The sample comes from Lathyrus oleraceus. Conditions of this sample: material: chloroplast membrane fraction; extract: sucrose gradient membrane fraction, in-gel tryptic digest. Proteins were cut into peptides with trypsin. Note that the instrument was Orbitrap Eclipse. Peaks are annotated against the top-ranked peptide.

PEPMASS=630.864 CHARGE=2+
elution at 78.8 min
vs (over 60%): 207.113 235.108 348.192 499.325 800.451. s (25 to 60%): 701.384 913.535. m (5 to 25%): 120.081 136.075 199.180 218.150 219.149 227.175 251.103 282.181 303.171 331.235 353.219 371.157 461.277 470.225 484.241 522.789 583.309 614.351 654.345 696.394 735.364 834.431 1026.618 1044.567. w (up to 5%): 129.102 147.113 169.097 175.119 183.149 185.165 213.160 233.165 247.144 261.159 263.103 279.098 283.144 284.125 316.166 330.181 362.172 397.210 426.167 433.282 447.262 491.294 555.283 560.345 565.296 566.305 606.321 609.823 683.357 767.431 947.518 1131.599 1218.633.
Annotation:
120.081 imm. F
129.102 y(1)-H2O
147.113 y(1)
169.097 int(PA)
185.165 int(IV-CO)
199.180 int(LI-CO)
207.113 a(2)
213.160 int(IV)
218.150 y(2)
227.175 int(LI)
233.165 int(FL-CO)
235.108 b(2)
261.159 int(FL)
282.181 int(PAI)
284.125 int(DPA)
330.181 b(3)-H2O
331.235 y(3)
348.192 b(3)
353.219 int(PAIA)
371.157 int(SDPA)
397.210 int(DPAI)
433.282 a(4)
461.277 b(4)
499.325 y(5)
560.345 b(5)
614.351 y(6)
701.384 y(7)
800.451 y(8)
913.535 y(9)
1026.618 y(10)
Candidate: SFLIVSDPAIAK [very strong]
PTMs: none | Intensity explained: 80% | Bonds covered: 9 of 11 | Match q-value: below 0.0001 | Protein: Protein LUTEIN DEFICIENT 5, chloroplastic (KIW84_033458, A0A9D4XWY2) | Residues: 175-186
Likely also present: VFDYFSSPIVEDSTKR [z=3] - y(1) 175.119, b(2) 247.144, b(3) 362.172, y(4) 491.294, y(5) 606.321, y(6) 735.364, y(7) 834.431, y(8) 947.518, y(9) 1044.567, y(10) 1131.599, y(11) 1218.633